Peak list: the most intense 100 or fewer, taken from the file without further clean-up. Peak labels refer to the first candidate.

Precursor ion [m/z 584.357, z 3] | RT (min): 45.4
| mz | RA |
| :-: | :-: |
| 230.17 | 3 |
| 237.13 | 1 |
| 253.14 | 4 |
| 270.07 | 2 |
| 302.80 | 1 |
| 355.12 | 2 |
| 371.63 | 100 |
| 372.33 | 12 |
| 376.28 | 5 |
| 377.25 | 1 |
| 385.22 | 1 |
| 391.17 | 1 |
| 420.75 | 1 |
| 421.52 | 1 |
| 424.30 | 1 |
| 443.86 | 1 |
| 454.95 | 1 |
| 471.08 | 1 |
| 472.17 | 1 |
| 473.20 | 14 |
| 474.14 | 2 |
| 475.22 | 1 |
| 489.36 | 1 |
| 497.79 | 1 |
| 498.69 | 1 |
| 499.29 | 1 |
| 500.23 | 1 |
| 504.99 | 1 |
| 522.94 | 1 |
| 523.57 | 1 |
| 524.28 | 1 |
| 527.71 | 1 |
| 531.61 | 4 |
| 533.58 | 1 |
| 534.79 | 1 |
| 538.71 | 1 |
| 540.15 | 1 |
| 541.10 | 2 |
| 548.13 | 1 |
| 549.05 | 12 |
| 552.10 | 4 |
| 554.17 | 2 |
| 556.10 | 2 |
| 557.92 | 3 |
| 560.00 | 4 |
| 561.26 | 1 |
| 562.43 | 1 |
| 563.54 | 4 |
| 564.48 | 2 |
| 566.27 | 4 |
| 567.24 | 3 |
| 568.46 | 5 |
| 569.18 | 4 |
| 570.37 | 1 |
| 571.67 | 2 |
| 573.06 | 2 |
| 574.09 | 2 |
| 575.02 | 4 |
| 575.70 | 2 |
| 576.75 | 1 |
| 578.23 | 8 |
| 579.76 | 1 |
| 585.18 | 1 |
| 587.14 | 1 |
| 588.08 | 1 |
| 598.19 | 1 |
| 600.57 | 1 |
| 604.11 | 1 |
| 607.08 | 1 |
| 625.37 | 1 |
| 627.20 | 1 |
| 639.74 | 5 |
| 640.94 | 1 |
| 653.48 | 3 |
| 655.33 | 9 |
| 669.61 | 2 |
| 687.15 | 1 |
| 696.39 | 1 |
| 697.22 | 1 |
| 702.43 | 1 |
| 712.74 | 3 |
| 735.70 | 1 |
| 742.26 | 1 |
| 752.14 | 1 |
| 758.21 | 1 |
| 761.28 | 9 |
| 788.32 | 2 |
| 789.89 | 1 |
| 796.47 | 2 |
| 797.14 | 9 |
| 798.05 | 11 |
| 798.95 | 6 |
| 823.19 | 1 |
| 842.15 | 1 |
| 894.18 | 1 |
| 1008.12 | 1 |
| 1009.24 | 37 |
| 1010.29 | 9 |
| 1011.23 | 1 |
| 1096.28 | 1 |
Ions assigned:
376.28 y1
473.20 y2
371.63 y4^2
549.05 y8^2
712.74 y12^2
655.33 b5
1009.24 b9
639.74 b11^2
566.27 b4-H2O
377.25 y1+i
474.14 y2+i
1010.29 b9+i
Peptide call: (tmt)-PSGLAPAADLRPK(tmt) (very high, 99%)
Matched intensity: 53%
Cleavages seen: 5 of 12
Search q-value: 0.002
Taxon: Mus musculus
Order not fixed by the main ion series: S2-A5, P6-D9, L10-R11

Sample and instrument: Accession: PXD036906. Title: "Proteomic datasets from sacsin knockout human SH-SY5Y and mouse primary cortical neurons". The sample was sourced from Mus musculus. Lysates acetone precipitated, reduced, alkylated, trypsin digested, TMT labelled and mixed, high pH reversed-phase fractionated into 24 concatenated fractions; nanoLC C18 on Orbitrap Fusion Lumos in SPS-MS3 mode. The digestion used trypsin. MS2 fragmentation method: CID. Fragments were measured at unit resolution, so match them within 0.5 m/z.